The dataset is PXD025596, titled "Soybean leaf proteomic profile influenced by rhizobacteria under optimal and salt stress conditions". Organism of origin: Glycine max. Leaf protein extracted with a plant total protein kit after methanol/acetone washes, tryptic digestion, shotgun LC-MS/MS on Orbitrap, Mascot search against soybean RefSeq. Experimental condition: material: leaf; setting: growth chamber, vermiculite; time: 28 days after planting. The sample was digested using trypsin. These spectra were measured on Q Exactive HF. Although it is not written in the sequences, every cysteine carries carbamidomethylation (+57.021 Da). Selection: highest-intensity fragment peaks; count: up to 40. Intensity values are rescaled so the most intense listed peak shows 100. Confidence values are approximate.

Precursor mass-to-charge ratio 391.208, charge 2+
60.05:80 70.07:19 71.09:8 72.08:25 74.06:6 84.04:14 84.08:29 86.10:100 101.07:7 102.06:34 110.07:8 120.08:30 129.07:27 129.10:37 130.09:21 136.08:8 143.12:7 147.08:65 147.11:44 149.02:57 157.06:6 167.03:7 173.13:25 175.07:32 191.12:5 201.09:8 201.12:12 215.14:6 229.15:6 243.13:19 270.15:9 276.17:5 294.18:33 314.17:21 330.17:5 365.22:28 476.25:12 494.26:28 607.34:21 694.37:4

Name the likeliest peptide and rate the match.
SSLEAFK
Match confidence: 0.99

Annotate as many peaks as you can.
- y1 +K, 147.11
- y2 +F, 294.18
- y3 +A, 365.22
- y4 +E, 494.26
- y5 +L, 607.34
- y6 +S, 694.37
- b2 +SS, 175.07
- y1-H2O, 129.10
- y1-NH3, 130.09
- y2-H2O, 276.17
- y4-H2O, 476.25
- b2-H2O, 157.06
- b3-H2O, 270.15
- a1, 60.05
- a2, 147.08
- internal SL-CO, 173.13
- internal EA, 201.09
- internal SL, 201.12
- internal LE-CO, 215.14
- internal LE, 243.13
- internal LEA, 314.17
- internal SLE, 330.17
- E-H2O immonium, 84.04
- K-NH3 immonium, 84.08
- L/I immonium, 86.10
- E immonium, 102.06
- F immonium, 120.08